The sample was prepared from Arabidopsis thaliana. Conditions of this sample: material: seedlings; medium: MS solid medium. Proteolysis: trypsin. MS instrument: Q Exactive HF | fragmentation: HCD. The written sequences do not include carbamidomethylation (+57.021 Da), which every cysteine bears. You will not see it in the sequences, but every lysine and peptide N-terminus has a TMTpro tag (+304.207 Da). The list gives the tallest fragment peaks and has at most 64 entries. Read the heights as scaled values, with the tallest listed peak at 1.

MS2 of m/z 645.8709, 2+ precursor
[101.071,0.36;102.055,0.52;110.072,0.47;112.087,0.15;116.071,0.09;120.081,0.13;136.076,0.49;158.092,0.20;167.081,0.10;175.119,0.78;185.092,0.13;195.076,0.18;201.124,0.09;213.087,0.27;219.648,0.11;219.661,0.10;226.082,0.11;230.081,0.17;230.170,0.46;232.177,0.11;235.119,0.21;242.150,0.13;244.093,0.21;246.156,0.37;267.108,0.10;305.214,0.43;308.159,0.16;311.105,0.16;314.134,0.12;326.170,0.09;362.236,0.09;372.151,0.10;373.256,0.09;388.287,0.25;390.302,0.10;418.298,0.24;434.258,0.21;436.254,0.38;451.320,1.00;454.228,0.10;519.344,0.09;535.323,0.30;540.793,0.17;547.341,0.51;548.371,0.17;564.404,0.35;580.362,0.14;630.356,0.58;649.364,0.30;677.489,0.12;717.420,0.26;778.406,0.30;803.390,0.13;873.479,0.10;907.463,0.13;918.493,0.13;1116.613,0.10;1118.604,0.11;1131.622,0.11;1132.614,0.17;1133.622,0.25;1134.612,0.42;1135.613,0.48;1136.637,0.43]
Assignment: LQDGAEVVR, 90%
Chemical formula: C49[13C]7H96N14[15N]2O18; Theoretical neutral mass: 1289.7264 Da; Precursor error: +0.7 ppm; Backbone bonds with an ion: 4 of 8; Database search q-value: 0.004; Precursor neutral mass: 1289.727 Da; Stretches of unproven order: Q2-D3, G4-E6
Ions assigned: [(101.071, "Imm-Q"), (102.055, "Imm-E"), (112.087, "Imm-R-NH3"), (158.092, "y1-NH3"), (175.119, "y1"), (305.214, "tag ion"), (373.256, "y3"), (390.302, "a1"), (418.298, "b1"), (630.356, "y6"), (918.493, "b6"), (1116.613, "b8")]